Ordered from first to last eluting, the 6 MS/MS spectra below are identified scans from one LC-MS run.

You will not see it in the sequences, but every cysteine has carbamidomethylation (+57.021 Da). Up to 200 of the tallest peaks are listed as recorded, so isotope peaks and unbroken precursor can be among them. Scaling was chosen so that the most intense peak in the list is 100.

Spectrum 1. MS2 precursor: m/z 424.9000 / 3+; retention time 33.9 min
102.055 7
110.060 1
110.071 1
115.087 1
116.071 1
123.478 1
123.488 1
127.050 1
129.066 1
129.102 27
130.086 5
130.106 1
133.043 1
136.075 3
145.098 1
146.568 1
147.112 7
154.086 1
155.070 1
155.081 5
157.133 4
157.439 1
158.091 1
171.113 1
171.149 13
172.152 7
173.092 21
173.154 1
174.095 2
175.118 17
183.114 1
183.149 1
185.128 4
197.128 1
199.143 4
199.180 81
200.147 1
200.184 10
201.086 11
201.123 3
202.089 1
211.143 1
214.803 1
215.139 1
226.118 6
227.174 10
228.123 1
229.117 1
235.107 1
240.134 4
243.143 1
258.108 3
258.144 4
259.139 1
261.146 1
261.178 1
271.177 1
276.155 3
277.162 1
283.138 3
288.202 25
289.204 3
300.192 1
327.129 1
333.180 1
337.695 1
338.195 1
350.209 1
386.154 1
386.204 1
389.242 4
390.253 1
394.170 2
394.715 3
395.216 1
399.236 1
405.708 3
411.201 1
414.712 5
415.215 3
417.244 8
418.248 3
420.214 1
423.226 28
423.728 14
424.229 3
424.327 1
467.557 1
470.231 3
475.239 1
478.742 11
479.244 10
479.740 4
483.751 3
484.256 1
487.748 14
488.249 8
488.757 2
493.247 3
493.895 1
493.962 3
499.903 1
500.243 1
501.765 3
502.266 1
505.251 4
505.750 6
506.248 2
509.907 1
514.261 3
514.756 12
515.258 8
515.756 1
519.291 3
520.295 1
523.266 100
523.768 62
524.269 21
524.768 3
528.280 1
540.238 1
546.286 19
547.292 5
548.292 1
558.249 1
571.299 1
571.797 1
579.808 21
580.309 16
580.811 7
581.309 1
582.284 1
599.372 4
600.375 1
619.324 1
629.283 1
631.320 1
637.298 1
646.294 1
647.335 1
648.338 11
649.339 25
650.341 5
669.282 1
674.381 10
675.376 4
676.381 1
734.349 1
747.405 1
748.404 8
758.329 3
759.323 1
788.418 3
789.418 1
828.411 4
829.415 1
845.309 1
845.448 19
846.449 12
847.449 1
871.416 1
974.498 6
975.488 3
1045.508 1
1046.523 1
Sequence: LIAEGNKEELR selected as M+1 0.90
Bond coverage: 10 of 10
Peak labels: 102.055 immonium E, 157.133 int IA-CO, 158.091 y1-NH3, 173.092 int AE-CO, 174.095 int AE-CO iso1, 175.118 y1, 185.128 int IA, 199.180 a2, 200.184 a2 iso1, 201.086 int AE, 202.089 int AE iso1, 227.174 b2, 240.134 int KE-H2O, 243.143 int NK, 258.108 int AEG, 258.144 int KE, 271.177 y2-NH3, 288.202 y2, 289.204 y2 iso1, 337.695 y5++, 338.195 y5++ iso1, 386.204 y6-NH3++, 394.715 y6++, 395.216 y6++ iso1, 399.236 y3-H2O, 414.712 y7-NH3++, 415.215 y7-NH3++ iso1, 417.244 y3, 418.248 y3 iso1, 423.226 y7++, 423.728 y7++ iso1, 424.229 y7++ iso2, 478.742 y8-H2O++, 479.244 y8-H2O++ iso1, 483.751 b9-H2O++, 484.256 b9-H2O++ iso1, 487.748 y8++, 488.249 y8++ iso1, 514.261 y9-H2O++, 514.756 y9-NH3++, 515.258 y9-NH3++ iso1, 515.756 y9-NH3++ iso2, 523.266 y9++, 523.768 y9++ iso1, 524.269 y9++ iso2, 524.768 y9++ iso3, 528.280 y4-H2O, 546.286 y4, 547.292 y4 iso1, 548.292 y4 iso2, 571.299 y10-NH3++, 571.797 y10-NH3++ iso1, 579.808 y10++, 580.309 y10++ iso1, 580.811 y10++ iso2, 581.309 y10++ iso3, 674.381 y5, 788.418 y6, 789.418 y6 iso1, 828.411 y7-NH3, 829.415 y7-NH3 iso1, 845.448 y7, 846.449 y7 iso1, 847.449 y7 iso2

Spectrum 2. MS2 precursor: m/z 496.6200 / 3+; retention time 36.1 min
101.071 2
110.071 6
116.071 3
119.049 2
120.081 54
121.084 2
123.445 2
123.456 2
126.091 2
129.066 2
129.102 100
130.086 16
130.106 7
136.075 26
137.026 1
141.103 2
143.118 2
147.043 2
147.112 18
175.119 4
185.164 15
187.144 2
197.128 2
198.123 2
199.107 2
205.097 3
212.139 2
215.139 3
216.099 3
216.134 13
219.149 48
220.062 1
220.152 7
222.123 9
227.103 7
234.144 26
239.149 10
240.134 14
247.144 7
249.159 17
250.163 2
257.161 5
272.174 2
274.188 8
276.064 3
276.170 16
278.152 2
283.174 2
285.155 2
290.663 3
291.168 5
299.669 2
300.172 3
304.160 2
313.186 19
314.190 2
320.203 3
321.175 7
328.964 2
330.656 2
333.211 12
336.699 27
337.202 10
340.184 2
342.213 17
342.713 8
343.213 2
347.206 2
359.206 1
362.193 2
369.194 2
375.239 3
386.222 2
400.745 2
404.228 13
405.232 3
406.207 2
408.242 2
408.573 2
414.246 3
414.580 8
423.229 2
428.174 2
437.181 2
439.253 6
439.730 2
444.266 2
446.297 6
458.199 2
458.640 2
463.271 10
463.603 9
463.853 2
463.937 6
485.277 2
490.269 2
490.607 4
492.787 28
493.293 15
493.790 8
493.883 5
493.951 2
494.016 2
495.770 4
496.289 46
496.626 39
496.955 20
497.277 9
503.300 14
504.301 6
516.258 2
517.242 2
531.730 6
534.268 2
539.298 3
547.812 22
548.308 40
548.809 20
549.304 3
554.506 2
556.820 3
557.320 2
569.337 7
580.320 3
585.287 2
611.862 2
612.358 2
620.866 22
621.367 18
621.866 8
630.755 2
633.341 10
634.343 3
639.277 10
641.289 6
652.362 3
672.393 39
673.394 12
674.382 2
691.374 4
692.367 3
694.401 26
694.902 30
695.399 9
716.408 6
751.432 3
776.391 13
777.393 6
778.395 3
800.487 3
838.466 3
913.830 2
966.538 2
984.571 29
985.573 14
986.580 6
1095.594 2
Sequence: VFKQPSKPEIVSK selected as M+1 0.90
Bond coverage: 11 of 12
Peak labels: 101.071 immonium Q, 120.081 immonium F, 121.084 immonium F iso1, 129.102 y1-H2O, 130.086 y1-NH3, 130.106 y1-H2O iso1, 147.112 y1, 199.107 int PE-CO, 215.139 y4-NH3++, 216.134 y2-H2O, 219.149 a2, 220.152 a2 iso1, 227.103 int PE, 234.144 y2, 247.144 b2, 257.161 int KQ, 276.170 int FK, 313.186 int PSK, 314.190 int PSK iso1, 333.211 y3, 336.699 y6++, 337.202 y6++ iso1, 340.184 int PEI, 375.239 b3, 400.745 y7++, 404.228 int FKQ, 405.232 int FKQ iso1, 408.242 b7++, 414.246 y11+++, 414.580 y11+++ iso1, 439.253 int PEIV, 444.266 y8++, 446.297 y4, 463.271 y12+++, 463.603 y12+++ iso1, 463.937 y12+++ iso2, 492.787 y9++, 493.293 y9++ iso1, 493.790 y9++ iso2, 496.289 parent+++, 496.626 parent+++ iso1, 503.300 b4, 504.301 b4 iso1, 547.812 y10-H2O++, 548.308 y10-NH3++, 548.809 y10-NH3++ iso1, 556.820 y10++, 557.320 y10++ iso1, 611.862 y11-H2O++, 612.358 y11-NH3++, 620.866 y11++, 621.367 y11++ iso1, 621.866 y11++ iso2, 652.362 int PSKPEI, 672.393 y6, 673.394 y6 iso1, 694.401 y12++, 694.902 y12++ iso1, 695.399 y12++ iso2, 800.487 y7, 984.571 y9, 985.573 y9 iso1, 986.580 y9 iso2, 1095.594 y10-NH3

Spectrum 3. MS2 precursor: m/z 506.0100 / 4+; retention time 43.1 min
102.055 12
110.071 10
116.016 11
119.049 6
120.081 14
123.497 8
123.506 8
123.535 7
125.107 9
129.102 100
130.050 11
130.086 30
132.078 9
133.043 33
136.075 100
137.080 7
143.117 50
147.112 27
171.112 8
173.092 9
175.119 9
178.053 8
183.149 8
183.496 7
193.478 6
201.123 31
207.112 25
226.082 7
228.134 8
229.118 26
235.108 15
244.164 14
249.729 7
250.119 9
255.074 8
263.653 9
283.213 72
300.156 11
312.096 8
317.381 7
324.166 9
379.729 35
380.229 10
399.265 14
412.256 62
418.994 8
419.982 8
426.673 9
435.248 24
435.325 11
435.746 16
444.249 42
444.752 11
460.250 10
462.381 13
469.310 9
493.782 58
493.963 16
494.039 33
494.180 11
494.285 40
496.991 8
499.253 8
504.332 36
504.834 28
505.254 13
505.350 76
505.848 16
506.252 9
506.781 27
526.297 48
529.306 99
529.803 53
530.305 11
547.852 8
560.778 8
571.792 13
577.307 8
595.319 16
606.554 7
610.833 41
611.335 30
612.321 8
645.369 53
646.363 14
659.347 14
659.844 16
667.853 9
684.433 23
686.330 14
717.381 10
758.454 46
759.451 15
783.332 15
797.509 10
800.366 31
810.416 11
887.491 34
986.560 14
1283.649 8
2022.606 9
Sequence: [+42.0106]-KLENCNYAVELGKNQAK 0.99
Bond coverage: 10 of 16
Peak labels: 102.055 immonium E, 129.102 y1-H2O, 130.086 y1-NH3, 133.043 immonium C(cam), 136.075 immonium Y, 137.080 immonium Y iso1, 143.117 a1, 147.112 y1, 171.112 b1, 201.123 y2-NH3, 207.112 int YA-CO, 229.118 int VE, 235.108 int YA, 300.156 int AVE, 379.729 y7++, 380.229 y7++ iso1, 435.248 y8-H2O++, 435.746 y8-H2O++ iso1, 444.249 y8++, 444.752 y8++ iso1, 460.250 y4, 493.782 y9++, 529.306 y10++, 529.803 y10++ iso1, 530.305 y10++ iso2, 610.833 y11++, 611.335 y11++ iso1, 645.369 y6, 659.347 y12-NH3++, 659.844 y12-NH3++ iso1, 667.853 y12++, 758.454 y7, 759.451 y7 iso1, 887.491 y8, 986.560 y9

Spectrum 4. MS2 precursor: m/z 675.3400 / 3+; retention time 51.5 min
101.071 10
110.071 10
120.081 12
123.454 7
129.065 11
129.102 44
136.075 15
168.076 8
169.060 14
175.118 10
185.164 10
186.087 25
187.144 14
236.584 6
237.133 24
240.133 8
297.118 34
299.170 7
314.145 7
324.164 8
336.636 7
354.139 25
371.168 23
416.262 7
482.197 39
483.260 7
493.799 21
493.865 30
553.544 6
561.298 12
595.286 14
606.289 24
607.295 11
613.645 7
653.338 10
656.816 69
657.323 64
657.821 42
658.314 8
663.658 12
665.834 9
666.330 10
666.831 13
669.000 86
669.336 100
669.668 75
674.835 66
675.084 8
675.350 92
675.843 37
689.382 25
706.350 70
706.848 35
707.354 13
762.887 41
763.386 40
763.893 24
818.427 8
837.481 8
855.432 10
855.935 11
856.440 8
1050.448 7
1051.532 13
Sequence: QGQGQLVTCSGAFKEGSLR selected as M+1 0.90
Bond coverage: 10 of 18
Peak labels: 101.071 a1, 120.081 immonium F, 129.065 int GA, 168.076 b2-H2O, 169.060 b2-NH3, 175.118 y1, 186.087 b2, 297.118 b3-NH3, 299.170 int GQL, 314.145 b3, 354.139 b4-NH3, 371.168 b4, 482.197 b5-NH3, 561.298 y5, 595.286 b6-NH3, 606.289 y11++, 656.816 y12++, 657.323 y12++ iso1, 657.821 y12++ iso2, 669.000 parent-H2O+++, 669.336 parent-H2O+++ iso1, 669.668 parent-H2O+++ iso2, 689.382 y6, 706.350 y13++, 706.848 y13++ iso1, 707.354 y13++ iso2, 762.887 y14++, 763.386 y14++ iso1, 763.893 y14++ iso2, 855.432 y16++, 855.935 y16++ iso1, 856.440 y16++ iso2

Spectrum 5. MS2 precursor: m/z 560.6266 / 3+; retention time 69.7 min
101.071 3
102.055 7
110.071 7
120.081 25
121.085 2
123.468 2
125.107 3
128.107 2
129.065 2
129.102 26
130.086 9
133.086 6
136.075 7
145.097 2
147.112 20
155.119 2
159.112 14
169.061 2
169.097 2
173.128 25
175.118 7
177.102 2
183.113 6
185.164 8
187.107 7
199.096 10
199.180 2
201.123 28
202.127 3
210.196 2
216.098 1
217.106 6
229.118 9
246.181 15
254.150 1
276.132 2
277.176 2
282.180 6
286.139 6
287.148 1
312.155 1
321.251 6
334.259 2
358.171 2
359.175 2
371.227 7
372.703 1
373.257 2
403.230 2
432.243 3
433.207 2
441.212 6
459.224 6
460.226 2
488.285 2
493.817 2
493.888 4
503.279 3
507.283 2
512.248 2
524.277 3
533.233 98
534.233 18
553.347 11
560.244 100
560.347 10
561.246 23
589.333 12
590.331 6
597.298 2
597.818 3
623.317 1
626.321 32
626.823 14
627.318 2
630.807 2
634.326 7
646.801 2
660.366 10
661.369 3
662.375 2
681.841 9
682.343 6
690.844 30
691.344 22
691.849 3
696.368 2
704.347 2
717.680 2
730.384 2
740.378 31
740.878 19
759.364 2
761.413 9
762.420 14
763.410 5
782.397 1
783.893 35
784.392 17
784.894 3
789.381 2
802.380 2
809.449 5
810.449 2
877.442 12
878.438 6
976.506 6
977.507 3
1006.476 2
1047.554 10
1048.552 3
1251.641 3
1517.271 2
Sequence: LSVEGFAVDKMAGEVK 0.99
Bond coverage: 14 of 15
Peak labels: 101.071 int AG-CO, 102.055 immonium E, 120.081 immonium F, 121.085 immonium F iso1, 129.065 int AG, 129.102 y1-H2O, 130.086 y1-NH3, 147.112 y1, 159.112 int SV-CO, 169.097 int SV-H2O, 173.128 a2, 183.113 b2-H2O, 187.107 int SV, 201.123 b2, 202.127 b2 iso1, 229.118 int VE, 246.181 y2, 276.132 int GFA, 282.180 b3-H2O, 286.139 int VEG, 372.703 y7-H2O++, 432.243 y4, 433.207 int VEGF, 503.279 y5, 524.277 y10++, 597.818 y11++, 626.321 y12++, 626.823 y12++ iso1, 634.326 y6, 681.841 y13-H2O++, 682.343 y13-H2O++ iso1, 690.844 y13++, 691.344 y13++ iso1, 691.849 y13++ iso2, 740.378 y14++, 740.878 y14++ iso1, 762.420 y7, 783.893 y15++, 784.392 y15++ iso1, 784.894 y15++ iso2, 877.442 y8, 878.438 y8 iso1, 976.506 y9, 977.507 y9 iso1, 1047.554 y10, 1048.552 y10 iso1, 1251.641 y12

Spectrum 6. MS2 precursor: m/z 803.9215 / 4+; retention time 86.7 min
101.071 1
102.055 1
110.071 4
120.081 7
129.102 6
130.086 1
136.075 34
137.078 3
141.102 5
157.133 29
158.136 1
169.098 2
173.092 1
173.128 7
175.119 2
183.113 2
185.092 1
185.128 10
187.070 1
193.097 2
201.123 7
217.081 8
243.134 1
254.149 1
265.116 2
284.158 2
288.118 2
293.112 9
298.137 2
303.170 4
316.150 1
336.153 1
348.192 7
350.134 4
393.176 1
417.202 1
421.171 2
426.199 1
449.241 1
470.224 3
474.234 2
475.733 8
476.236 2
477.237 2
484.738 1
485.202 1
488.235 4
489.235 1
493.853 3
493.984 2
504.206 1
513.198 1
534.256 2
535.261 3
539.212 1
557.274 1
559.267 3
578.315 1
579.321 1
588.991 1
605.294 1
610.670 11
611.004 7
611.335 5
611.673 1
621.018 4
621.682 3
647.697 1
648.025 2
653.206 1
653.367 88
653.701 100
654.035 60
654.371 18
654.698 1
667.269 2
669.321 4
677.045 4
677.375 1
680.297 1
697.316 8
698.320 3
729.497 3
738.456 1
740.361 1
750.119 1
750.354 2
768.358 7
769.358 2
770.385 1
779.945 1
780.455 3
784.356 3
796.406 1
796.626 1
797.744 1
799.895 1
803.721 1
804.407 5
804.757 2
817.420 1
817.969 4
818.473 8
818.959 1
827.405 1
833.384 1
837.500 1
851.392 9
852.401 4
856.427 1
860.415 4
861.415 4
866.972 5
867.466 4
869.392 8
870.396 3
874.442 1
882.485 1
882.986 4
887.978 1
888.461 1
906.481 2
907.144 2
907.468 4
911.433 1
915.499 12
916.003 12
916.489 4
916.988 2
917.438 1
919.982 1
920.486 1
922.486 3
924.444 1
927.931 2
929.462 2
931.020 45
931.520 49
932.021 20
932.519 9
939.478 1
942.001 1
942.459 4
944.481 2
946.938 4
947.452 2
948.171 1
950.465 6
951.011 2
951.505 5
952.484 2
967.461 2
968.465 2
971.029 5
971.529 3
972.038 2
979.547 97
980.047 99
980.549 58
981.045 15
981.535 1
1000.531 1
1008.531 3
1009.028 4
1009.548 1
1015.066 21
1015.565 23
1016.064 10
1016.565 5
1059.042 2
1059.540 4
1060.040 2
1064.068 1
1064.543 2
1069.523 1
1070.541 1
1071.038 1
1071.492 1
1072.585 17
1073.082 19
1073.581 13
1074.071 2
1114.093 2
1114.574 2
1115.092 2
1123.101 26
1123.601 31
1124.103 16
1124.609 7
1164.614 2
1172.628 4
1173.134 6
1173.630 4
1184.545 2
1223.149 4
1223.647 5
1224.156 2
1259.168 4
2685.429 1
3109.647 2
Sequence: ALYEGYATVTDAPPECFLTLRDTVLLRK 0.90
Bond coverage: 14 of 27
Peak labels: 102.055 immonium E, 120.081 immonium F, 129.102 y1-H2O, 130.086 y1-NH3, 136.075 immonium Y, 137.078 immonium Y iso1, 141.102 int AP-CO, 157.133 a2, 158.136 a2 iso1, 169.098 int AP, 173.092 int AT, 173.128 int TV-CO, 183.113 int TV-H2O, 185.128 b2, 187.070 int EG, 201.123 int TV, 217.081 int TD, 265.116 int YE-CO, 288.118 int TDA, 293.112 int YE, 298.137 int VTD-H2O, 316.150 int VTD, 336.153 int YAT, 348.192 b3, 350.134 int YEG, 393.176 int GYAT, 421.171 int EGYA, 513.198 int YEGY, 534.256 b5, 621.018 y15+++, 653.367 y16+++, 653.701 y16+++ iso1, 654.035 y16+++ iso2, 654.371 y16+++ iso3, 669.321 a6, 677.045 y17+++, 677.375 y17+++ iso1, 697.316 b6, 698.320 b6 iso1, 729.497 y6, 740.361 a7, 750.354 b7-H2O, 768.358 b7, 769.358 b7 iso1, 817.969 y13++, 851.392 b8-H2O, 852.401 b8-H2O iso1, 882.485 y14++, 931.020 y15++, 931.520 y15++ iso1, 932.021 y15++ iso2, 932.519 y15++ iso3, 950.465 b9-H2O, 971.029 y16-NH3++, 971.529 y16-NH3++ iso1, 972.038 y16-NH3++ iso2, 979.547 y16++, 980.047 y16++ iso1, 980.549 y16++ iso2, 981.045 y16++ iso3, 1015.066 y17++, 1015.565 y17++ iso1, 1016.064 y17++ iso2, 1016.565 y17++ iso3, 1064.068 y18-NH3++, 1069.523 b10, 1072.585 y18++, 1073.082 y18++ iso1, 1073.581 y18++ iso2, 1114.093 y19-H2O++, 1123.101 y19++, 1123.601 y19++ iso1, 1124.103 y19++ iso2, 1124.609 y19++ iso3, 1172.628 y20++, 1173.134 y20++ iso1, 1173.630 y20++ iso2, 1184.545 b11, 1223.149 y21++, 1223.647 y21++ iso1, 1224.156 y21++ iso2

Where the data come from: The sample was prepared from Homo sapiens. The study asks which proteins released by acute myeloid leukemia blasts, either as soluble secreted factors or in extracellular vesicles such as exosomes, might mediate apoptosis resistance as measured by the Anti-Apoptotic Index. This part holds 10 runs in two series (A and B, five each). Secretome and extracellular vesicle proteins from AML blast cultures were analysed by LC-MS/MS on a Q Exactive. Conditions of this sample: clinical group: acute myeloid leukemia; method: Q Exactive LC-MS/MS. The protein sample was treated with trypsin for digestion. Fragmentation was done with HCD.